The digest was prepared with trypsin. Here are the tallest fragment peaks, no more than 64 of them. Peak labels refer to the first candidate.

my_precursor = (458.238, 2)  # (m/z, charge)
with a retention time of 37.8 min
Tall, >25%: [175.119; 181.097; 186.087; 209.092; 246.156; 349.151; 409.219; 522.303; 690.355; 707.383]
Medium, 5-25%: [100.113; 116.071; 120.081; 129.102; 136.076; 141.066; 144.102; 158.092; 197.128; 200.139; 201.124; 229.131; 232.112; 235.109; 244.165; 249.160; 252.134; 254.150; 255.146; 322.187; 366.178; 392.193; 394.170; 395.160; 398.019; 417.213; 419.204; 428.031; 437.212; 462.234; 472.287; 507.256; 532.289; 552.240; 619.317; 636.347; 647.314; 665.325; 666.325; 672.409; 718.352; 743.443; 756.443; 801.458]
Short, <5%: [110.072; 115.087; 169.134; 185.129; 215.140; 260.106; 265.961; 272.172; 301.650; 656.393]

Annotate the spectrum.
175.119: y1; 246.156: y2; 409.219: y3; 522.303: y4; 636.347: y5; 707.383: y6; 209.092: b2; 394.170: b4; 507.256: b5; 158.092: y1-NH3; 229.131: y2-NH3; 392.193: y3-NH3; 619.317: y5-NH3; 690.355: y6-NH3; 181.097: a2; 252.134: a3; 366.178: a4; 186.087: internal AN; 235.109: internal YA; 462.234: internal ANIY; 136.076: imm Y

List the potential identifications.
[-17.0265]-QPANIYAR
Certainty: 99%
Runners-up: none in contention